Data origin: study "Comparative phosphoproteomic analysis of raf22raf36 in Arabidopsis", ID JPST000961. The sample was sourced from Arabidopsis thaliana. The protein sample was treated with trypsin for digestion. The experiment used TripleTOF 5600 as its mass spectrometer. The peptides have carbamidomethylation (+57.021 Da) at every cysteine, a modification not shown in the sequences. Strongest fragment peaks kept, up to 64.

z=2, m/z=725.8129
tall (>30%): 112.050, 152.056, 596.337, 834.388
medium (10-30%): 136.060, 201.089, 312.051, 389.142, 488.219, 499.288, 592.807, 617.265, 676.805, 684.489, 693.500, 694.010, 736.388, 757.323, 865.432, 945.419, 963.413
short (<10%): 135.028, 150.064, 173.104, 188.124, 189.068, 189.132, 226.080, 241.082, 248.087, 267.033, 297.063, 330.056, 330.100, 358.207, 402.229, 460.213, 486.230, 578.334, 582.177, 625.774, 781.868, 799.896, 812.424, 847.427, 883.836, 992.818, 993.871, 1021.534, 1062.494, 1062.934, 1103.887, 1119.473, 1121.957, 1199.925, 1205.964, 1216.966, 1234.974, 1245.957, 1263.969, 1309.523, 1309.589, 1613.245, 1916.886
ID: AEMGVEGT[Phospho]PPPASK
Match confidence: 99%
Formula: C58H96N15O24PS; Monoisotopic mass: 1449.6211 Da
Explained peaks:
189.068: internal MG
201.089: b2
389.142: b4
402.229: y4
488.219: b5
499.288: y5
578.334: y6-H2O
596.337: y6
617.265: b6
625.774: y12++
736.388: y8-H3PO4
757.323: b8-H3PO4
834.388: y8
865.432: y9-H3PO4
945.419: y9-H2O
963.413: y9
1021.534: y11-H3PO4
1062.494: y10